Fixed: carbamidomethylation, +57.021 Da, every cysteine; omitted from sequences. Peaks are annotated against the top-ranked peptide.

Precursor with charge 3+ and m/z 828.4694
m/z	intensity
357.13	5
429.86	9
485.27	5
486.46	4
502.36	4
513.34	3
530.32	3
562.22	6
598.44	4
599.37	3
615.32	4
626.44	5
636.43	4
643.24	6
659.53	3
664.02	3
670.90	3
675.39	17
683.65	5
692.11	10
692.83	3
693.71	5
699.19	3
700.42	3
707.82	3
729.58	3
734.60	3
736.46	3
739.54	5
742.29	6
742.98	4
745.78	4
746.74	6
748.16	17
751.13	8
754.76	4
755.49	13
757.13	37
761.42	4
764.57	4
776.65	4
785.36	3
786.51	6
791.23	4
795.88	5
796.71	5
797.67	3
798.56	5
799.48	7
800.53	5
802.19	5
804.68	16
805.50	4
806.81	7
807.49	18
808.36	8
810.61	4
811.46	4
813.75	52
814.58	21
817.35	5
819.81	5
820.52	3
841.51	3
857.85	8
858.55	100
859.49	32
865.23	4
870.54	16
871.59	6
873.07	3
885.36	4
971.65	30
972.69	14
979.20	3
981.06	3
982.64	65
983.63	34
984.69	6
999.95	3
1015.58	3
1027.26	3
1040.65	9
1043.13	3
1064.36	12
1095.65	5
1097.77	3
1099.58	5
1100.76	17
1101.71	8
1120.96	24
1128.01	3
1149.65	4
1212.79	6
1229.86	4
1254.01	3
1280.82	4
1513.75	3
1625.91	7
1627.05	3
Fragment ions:
485.27 → y4
598.44 → y5
761.42 → y6
858.55 → y7
429.86 → y7++
971.65 → y8
1100.76 → y9
751.13 → y13++
807.49 → y14++
755.49 → b7
870.54 → b8
1040.65 → b10
1097.77 → b11
1212.79 → b12
757.13 → b14++
1625.91 → b15
813.75 → b15++
1064.36 → b19++
1120.96 → b20++
841.51 → y7-NH3
748.16 → b14-H2O++
804.68 → b15-H2O++
859.49 → y7 isotope
871.59 → b8 isotope
972.69 → y8 isotope
1101.71 → y9 isotope
1627.05 → b15 isotope
Proposed peptide: SVVVRTLDIGGDK[Carbamyl]ELPYLQLPK - strong
Modified residues: carbamylation on K13 | Cleavages seen: 14 of 21 | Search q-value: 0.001 | Taxon: Bacillus subtilis | Residues the ladder does not order: S1-L7, P21-K22

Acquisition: The sample under study is from Bacillus subtilis subsp. subtilis str. 168. Cells sonicated; optional small-protein enrichment on 8.5 nm pore styrene-divinylbenzene resin; TCEP/iodoacetamide; digestion with trypsin, Lys-C or Arg-C (RapiGest in main experiment); C18 tips; nanoLC C18 20 cm; top20 CID on Orbitrap Elite or top10 HCD on Q Exactive. The digestion used trypsin. Precursors were fragmented using CID. Fragment tolerance: 0.5 m/z.